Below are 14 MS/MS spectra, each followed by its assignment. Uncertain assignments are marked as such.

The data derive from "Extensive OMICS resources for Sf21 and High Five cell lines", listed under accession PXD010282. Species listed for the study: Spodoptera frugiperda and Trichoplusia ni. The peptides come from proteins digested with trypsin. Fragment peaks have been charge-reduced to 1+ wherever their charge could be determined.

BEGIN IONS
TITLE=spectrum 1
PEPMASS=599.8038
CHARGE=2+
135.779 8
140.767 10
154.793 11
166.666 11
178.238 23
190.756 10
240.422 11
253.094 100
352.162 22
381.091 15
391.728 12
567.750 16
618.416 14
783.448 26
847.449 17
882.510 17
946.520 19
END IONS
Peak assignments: {"y8": 847.45, "y9": 946.52, "b2": 253.09, "b3": 352.16, "y8-64": 783.45, "y9-64": 882.51}
Sequences that fit:
* DHVVGM[+15.9949]GNVVR, 60%

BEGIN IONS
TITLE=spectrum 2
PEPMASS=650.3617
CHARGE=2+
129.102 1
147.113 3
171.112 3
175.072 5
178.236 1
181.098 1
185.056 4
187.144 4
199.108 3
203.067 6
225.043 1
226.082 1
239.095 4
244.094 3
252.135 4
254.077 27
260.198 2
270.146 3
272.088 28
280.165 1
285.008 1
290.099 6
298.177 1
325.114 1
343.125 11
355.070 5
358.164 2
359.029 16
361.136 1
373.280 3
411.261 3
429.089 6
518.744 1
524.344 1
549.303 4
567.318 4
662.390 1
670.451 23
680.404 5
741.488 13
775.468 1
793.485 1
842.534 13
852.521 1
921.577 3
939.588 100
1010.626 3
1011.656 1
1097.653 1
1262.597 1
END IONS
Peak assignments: {"y1": 147.11, "y2": 260.20, "y3": 373.28, "y6": 670.45, "y7": 741.49, "y8": 842.53, "y9": 939.59, "y10": 1010.63, "y11": 1097.65, "b2": 203.07, "b3": 290.10, "b4": 361.14, "y1-18": 129.10, "y9-18": 921.58, "b2-18": 185.06, "b3-18": 272.09, "b4-18": 343.13, "a2": 175.07, "int PT-28": 171.11, "int PT-18": 181.10, "int PT": 199.11, "int APT-18": 252.14, "int APT": 270.15, "int PTV-18": 280.17, "int PTV": 298.18, "int PTVL": 411.26, "int PTVLL": 524.34, "int PTAPTV": 567.32}
Sequences that fit:
* DSSAPTAPTVLLK, 99%
Formula: C57H98N14O20 | Matched intensity: 74% | Backbone bonds with an ion: 9 of 12 | Residues whose order the peaks leave open: D1-S2, P8-V10

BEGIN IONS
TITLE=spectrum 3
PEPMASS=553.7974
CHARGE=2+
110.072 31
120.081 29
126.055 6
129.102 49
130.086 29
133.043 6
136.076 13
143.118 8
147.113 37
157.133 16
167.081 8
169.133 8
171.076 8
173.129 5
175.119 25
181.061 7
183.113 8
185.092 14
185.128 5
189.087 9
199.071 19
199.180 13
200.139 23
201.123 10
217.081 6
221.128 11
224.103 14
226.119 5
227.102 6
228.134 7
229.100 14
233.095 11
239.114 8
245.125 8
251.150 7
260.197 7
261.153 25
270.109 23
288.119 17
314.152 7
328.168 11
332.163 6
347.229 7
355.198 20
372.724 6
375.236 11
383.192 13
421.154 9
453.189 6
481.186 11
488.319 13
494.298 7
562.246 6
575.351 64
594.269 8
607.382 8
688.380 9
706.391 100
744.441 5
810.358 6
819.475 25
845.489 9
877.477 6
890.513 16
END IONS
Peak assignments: {"y1": 175.12, "y3": 375.24, "y4": 488.32, "y5": 575.35, "y6": 706.39, "y7": 819.48, "y8": 890.51, "b2": 217.08, "b3": 288.12, "y2-17": 245.13, "y6-18": 688.38, "b2-18": 199.07, "b3-18": 270.11, "b4-18": 383.19, "a2": 189.09, "int IMS-18": 314.15, "int IMS": 332.16}
Sequences that fit:
* ESAIMSLISR, 99%
Formula: C46H83N13O16S | Matched intensity: 39% | Backbone bonds with an ion: 7 of 9 | Residues whose order the peaks leave open: E1-S2, I8-S9

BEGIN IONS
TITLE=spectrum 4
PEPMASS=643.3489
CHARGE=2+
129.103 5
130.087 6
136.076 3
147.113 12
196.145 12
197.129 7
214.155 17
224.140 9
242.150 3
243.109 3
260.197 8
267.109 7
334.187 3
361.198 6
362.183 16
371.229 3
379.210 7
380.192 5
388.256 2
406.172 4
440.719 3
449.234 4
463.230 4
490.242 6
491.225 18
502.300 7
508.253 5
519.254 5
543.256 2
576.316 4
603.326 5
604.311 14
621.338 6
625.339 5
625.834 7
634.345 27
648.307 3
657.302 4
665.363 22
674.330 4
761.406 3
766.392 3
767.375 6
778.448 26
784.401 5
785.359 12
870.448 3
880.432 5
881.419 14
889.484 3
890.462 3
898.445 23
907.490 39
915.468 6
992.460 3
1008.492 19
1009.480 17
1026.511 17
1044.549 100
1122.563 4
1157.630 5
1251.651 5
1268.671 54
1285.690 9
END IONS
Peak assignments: {"y1": 147.11, "y2": 260.20, "y3": 388.26, "y4": 502.30, "y5": 665.36, "y6": 778.45, "y7": 907.49, "y8": 1044.55, "y9": 1157.63, "b2": 242.15, "b3": 379.21, "b4": 508.25, "b5": 621.34, "b6": 784.40, "b7": 898.45, "b8": 1026.51, "y1-18": 129.10, "y1-17": 130.09, "y3-17": 371.23, "y7-18": 889.48, "y7-17": 890.46, "b2-18": 224.14, "b3-18": 361.20, "b3-17": 362.18, "b4-18": 490.24, "b4-17": 491.23, "b5-18": 603.33, "b5-17": 604.31, "b6-18": 766.39, "b6-17": 767.38, "b7-18": 880.43, "b7-17": 881.42, "b7-18(2+)": 440.72, "b8-18": 1008.49, "b8-17": 1009.48, "b9-17": 1122.56, "a2": 214.16, "a7": 870.45, "prec-18(2+)": 634.35, "prec": 1285.69, "int NQ": 243.11, "int HE": 267.11, "int IHE": 380.19, "int YNQ": 406.17, "int IYNQ": 519.25, "int HEIY": 543.26, "imm. Y": 136.08}
Sequences that fit:
* QIHEIYNQIK, 99%
Formula: C58H92N16O17 | Matched intensity: 79% | Backbone bonds with an ion: 9 of 9 | Species: Trichoplusia ni | Residues whose order the peaks leave open: none

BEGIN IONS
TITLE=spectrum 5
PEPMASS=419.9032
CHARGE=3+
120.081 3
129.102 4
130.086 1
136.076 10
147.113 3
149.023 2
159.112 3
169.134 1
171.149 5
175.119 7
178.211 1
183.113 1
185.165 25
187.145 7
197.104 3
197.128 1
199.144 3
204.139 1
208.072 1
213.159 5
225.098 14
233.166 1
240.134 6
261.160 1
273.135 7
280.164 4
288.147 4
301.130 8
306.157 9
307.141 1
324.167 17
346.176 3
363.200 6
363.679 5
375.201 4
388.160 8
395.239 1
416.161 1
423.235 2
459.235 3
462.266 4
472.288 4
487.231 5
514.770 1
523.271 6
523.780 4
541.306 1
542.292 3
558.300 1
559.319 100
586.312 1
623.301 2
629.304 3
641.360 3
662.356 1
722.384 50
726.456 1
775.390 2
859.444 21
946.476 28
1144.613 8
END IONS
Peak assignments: {"y1": 175.12, "y3": 363.20, "y4": 462.27, "y5": 559.32, "y5(2+)": 280.16, "y6": 722.38, "y7": 859.44, "y8": 946.48, "y9(2+)": 523.27, "y10": 1144.61, "b2": 213.16, "b10(2+)": 542.29, "y3-17": 346.18, "y5-18": 541.31, "a2": 185.17, "int PV-28": 169.13, "int VV-28": 171.15, "int SH-28": 197.10, "int PV": 197.13, "int VV": 199.14, "int SH": 225.10, "int HY-28": 273.14, "int HY": 301.13, "int VSH-18": 306.16, "int VSH": 324.17, "int SHY": 388.16, "int VVSH": 423.24, "int VSHY": 487.23, "imm. Y": 136.08}
Sequences that fit:
* IVVSHYPVTSR, 99%
Formula: C57H92N16O16 | Matched intensity: 82% | Backbone bonds with an ion: 9 of 10 | Species: Trichoplusia ni | Residues whose order the peaks leave open: T9-S10

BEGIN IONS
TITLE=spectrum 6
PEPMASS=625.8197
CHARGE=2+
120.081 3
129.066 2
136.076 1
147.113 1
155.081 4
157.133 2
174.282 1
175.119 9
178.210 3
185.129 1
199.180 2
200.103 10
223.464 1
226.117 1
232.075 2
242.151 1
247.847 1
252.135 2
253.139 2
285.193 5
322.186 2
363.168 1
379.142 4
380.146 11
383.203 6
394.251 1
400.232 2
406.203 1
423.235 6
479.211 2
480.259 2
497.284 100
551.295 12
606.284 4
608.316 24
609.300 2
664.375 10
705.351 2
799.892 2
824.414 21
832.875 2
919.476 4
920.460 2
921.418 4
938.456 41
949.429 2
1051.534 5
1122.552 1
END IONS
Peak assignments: {"y1": 175.12, "y2": 322.19, "y3": 423.24, "y4": 551.30, "y5": 664.38, "y6": 824.41, "y7": 938.46, "y8": 1051.53, "y9": 1122.55, "b2": 129.07, "b3": 200.10, "y3-17": 406.20, "y7-17": 921.42, "int GAL": 242.15, "imm. F": 120.08}
Sequences that fit:
* AGALNC[+57.0215]IQTFR, 99%
Formula: C53H87N17O16S | Matched intensity: 39% | Backbone bonds with an ion: 9 of 10 | Species: Trichoplusia ni | Residues whose order the peaks leave open: A1-G2

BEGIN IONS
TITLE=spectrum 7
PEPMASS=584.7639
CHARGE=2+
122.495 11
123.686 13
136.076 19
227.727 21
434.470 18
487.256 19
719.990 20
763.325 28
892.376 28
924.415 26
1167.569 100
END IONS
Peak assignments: {"y4": 487.26, "y6": 763.33, "y7": 892.38, "imm. Y": 136.08}
Sequences that fit:
* IYEM[+15.9949]EPNEK, 90%
Formula: C50H77N11O19S | Matched intensity: 31% | Backbone bonds with an ion: 3 of 8 | Residues whose order the peaks leave open: I1-Y2, M4-E5, P6-K9

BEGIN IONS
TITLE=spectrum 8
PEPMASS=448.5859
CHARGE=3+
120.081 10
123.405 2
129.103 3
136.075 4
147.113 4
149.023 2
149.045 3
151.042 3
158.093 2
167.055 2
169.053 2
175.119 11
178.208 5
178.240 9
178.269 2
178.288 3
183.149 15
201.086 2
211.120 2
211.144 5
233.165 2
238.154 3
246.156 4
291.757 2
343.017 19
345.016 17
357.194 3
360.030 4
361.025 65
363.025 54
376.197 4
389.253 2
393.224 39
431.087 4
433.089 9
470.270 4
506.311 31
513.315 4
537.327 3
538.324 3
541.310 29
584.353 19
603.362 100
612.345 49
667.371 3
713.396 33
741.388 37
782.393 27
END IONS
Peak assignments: {"y1": 175.12, "y2": 246.16, "y3": 393.22, "y4": 506.31, "y5": 603.36, "b4": 470.27, "b5": 541.31, "b6": 612.35, "b7": 741.39, "y1-17": 158.09, "y3-17": 376.20, "b2-17": 211.12, "a5": 513.32, "a6": 584.35, "a7": 713.40, "int PL-28": 183.15, "int AE": 201.09, "int PL": 211.14, "imm. F": 120.08}
Sequences that fit:
* ARELAAEPLFAR, 99%
Formula: C60H98N18O17 | Matched intensity: 60% | Backbone bonds with an ion: 8 of 11 | Species: Trichoplusia ni | Residues whose order the peaks leave open: A1-L4

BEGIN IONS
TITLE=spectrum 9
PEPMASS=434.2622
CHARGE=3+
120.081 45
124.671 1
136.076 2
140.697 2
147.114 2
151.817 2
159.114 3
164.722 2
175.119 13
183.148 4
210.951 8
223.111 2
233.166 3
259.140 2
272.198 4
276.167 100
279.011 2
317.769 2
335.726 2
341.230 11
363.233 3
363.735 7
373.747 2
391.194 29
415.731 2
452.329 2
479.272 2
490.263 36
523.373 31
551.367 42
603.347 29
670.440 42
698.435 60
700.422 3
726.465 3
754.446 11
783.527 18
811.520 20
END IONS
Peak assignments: {"y1": 175.12, "y2": 276.17, "y3": 391.19, "y4": 490.26, "y5": 603.35, "b3": 341.23, "b5": 551.37, "b6": 698.44, "b7": 811.52, "y2-17": 259.14, "a5": 523.37, "a6": 670.44, "a7": 783.53, "imm. F": 120.08}
Sequences that fit:
* ALRPIFLVDTR, 99%
Formula: C60H101N17O15 | Matched intensity: 86% | Backbone bonds with an ion: 7 of 10 | Residues whose order the peaks leave open: A1-R3, P4-I5

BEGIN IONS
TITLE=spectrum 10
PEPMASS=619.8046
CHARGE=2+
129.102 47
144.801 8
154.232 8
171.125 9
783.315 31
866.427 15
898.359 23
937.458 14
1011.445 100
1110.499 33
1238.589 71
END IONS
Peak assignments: {"y7": 783.32, "y8": 898.36, "y9": 1011.45, "y10": 1110.50}
Sequences that fit:
* KVIDYSDEGGR, 90%
Formula: C52H83N15O20 | Matched intensity: 52% | Backbone bonds with an ion: 4 of 10 | Species: Trichoplusia ni | Residues whose order the peaks leave open: Y5-R11

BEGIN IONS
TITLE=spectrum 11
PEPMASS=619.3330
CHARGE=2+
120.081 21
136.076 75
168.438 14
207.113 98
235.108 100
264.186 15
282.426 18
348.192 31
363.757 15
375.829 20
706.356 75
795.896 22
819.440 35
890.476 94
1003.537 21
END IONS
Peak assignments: {"y6": 706.36, "y7": 819.44, "y8": 890.48, "b2": 235.11, "b3": 348.19, "a2": 207.11, "imm. Y": 136.08}
Sequences that fit:
* AYLAIAQQMTK, 90%
Formula: C55H92N14O16S | Matched intensity: 78% | Backbone bonds with an ion: 4 of 10 | Species: Trichoplusia ni | Residues whose order the peaks leave open: A1-Y2, A6-K11

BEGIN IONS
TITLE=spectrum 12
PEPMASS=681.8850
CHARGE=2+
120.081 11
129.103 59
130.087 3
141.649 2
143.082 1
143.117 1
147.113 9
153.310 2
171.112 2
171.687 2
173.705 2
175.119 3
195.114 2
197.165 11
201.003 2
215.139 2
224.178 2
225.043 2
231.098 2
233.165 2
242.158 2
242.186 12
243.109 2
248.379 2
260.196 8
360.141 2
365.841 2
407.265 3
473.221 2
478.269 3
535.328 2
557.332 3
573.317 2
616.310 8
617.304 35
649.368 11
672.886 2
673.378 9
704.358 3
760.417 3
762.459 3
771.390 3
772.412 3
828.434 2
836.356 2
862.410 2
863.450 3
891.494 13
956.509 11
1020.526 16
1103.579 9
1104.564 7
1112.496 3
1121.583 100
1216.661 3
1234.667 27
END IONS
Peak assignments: {"y1": 147.11, "y2": 260.20, "y3": 407.27, "y4": 535.33, "y5": 649.37, "y6": 762.46, "y7": 891.49, "y8": 1020.53, "y9": 1121.58, "y10": 1234.67, "b2": 242.19, "b7": 828.43, "b8": 956.51, "b9": 1103.58, "b10": 1216.66, "y1-18": 129.10, "y1-17": 130.09, "y9-17": 1104.56, "b2-18": 224.18, "prec-18(2+)": 672.89, "prec-17(2+)": 673.38, "int IT": 215.14, "int TE": 231.10, "int NQ": 243.11, "int TEE": 360.14, "int ITEE": 473.22, "imm. F": 120.08}
Sequences that fit:
* KITEEINQFLK, 99%
Formula: C62H103N15O19 | Matched intensity: 75% | Backbone bonds with an ion: 10 of 10 | Species: Trichoplusia ni | Residues whose order the peaks leave open: none

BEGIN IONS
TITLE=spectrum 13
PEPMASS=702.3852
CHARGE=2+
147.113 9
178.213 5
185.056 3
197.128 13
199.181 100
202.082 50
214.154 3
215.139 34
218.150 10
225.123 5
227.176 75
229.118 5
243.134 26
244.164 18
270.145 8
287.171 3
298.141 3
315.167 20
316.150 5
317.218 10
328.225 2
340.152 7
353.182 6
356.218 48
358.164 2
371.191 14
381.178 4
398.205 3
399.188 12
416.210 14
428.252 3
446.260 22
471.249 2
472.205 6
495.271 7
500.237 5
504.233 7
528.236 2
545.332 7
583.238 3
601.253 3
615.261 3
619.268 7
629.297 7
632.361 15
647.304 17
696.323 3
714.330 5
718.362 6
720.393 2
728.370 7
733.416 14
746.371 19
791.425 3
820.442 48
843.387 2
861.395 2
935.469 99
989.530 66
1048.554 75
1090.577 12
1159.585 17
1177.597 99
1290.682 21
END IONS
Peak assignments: {"y1": 147.11, "y2": 218.15, "y3": 317.22, "y4": 446.26, "y5": 545.33, "y6": 632.36, "y7": 733.42, "y8": 820.44, "y9": 935.47, "y10": 1048.55, "y11": 1177.60, "y12": 1290.68, "b2": 227.18, "b3": 356.22, "y4-18": 428.25, "y11-18": 1159.59, "a2": 199.18, "a3": 328.23, "int LE-28": 215.14, "int LE-18": 225.12, "int ID": 229.12, "int LE": 243.13, "int IDS-18": 298.14, "int IDS": 316.15, "int EID-18": 340.15, "int EID": 358.16, "int LEID": 471.25}
Sequences that fit:
* ILEIDSTSVEVAK, 99%
Formula: C61H106N14O23 | Matched intensity: 67% | Backbone bonds with an ion: 12 of 12 | Species: Trichoplusia ni | Residues whose order the peaks leave open: none

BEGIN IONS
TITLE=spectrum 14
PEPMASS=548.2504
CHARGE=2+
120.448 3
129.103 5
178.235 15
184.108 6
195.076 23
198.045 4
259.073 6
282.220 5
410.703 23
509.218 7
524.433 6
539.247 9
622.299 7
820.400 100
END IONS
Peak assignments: {"y4": 509.22, "y5": 622.30, "y7": 820.40, "y7(2+)": 410.70, "b2-17": 259.07, "prec-18(2+)": 539.25}
Sequences that fit:
* QM[+15.9949]PTLC[+57.0215]SSR, 90%
Formula: C42H74N14O16S2 | Matched intensity: 69% | Backbone bonds with an ion: 3 of 8 | Species: Trichoplusia ni | Residues whose order the peaks leave open: Q1-M2, P3-T4, C6-R9